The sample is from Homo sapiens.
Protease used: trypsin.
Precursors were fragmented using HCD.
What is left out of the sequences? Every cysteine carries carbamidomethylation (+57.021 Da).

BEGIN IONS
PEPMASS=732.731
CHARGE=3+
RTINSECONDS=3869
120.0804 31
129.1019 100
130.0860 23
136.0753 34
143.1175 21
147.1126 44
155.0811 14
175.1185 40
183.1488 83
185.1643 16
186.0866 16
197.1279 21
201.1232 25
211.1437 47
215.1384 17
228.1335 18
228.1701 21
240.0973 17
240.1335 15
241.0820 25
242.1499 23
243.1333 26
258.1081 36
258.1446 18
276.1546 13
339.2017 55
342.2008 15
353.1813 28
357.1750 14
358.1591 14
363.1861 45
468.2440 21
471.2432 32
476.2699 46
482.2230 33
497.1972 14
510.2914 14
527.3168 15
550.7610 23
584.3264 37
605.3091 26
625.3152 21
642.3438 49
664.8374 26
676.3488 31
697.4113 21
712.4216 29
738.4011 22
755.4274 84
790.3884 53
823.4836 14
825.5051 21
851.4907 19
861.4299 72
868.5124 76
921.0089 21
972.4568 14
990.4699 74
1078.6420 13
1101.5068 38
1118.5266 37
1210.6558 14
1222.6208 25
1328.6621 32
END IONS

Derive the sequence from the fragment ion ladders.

The precursor, m/z 732.731 with charge state 3+, has neutral mass 2195.171 Da.

y series, C-terminal end first, starting from the mass of water plus a proton (19.018):
y1 147.1126: +128.0948 = K
y2 276.1546: +129.0420 = E
y3 363.1861: +87.0315 = S
y4 476.2699: +113.0838 = L/I
y5 605.3091: +129.0392 = E
y6 676.3488: +71.0397 = A
y7 790.3884: +114.0396 = N
y8 861.4299: +71.0415 = A
y9 990.4699: +129.0400 = E
y10 1118.5266: +128.0567 = Q
y12 1328.6621: +210.1355 = a gap that could be L/I + P
The whole peptide (MH+) lies 867.52 above the last y ion, matching a gap, left open

b ions, from the N-terminus, starting at a proton (1.007):
b 527.3168: +526.3095 = a gap, left open
b 642.3438: +115.0270 = D
b 755.4274: +113.0836 = L/I
b 868.5124: +113.0850 = L/I
b 1078.6420: +210.1296 = a gap that could be L/I + P

Sequence with mass gaps: [526.3095]DLL[210.1296]QEANAELSEK. L is written for L/I.

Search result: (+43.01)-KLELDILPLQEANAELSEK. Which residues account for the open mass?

526.3095: (+43.01)-KLEL, 526.311 by calculation
210.1296: PL, 210.137 by calculation
Its calculated mass is 2195.169 Da, and the precursor gives 2195.171.

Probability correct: 0.99
Peak assignments: y1-18 = 129.1019, y1-17 = 130.0860, y1 = 147.1126, int(LP-28) = 183.1488, int(AN) = 186.0866, int(LS) = 201.1232, int(LP) = 211.1437, int(LE-28) = 215.1384, int(QE-18) = 240.0973, int(LQ) = 242.1499, int(LE) = 243.1333, int(QE) = 258.1081, y2-18 = 258.1446, y2 = 276.1546, int(PLQ) = 339.2017, int(LDI) = 342.2008, int(ELD) = 358.1591, y3 = 363.1861, int(PLQE) = 468.2440, int(LELD) = 471.2432, y4 = 476.2699, b4-17 = 510.2914, b4 = 527.3168, y10-18^2+ = 550.7610, y5 = 605.3091, b5-17 = 625.3152, b5 = 642.3438, y12^2+ = 664.8374, y6 = 676.3488, b6-17 = 738.4011, b6 = 755.4274, y7 = 790.3884, b7-17 = 851.4907, y8 = 861.4299, b7 = 868.5124, y9-18 = 972.4568, y9 = 990.4699, b9 = 1078.6420, y10-17 = 1101.5068, y10 = 1118.5266, y12 = 1328.6621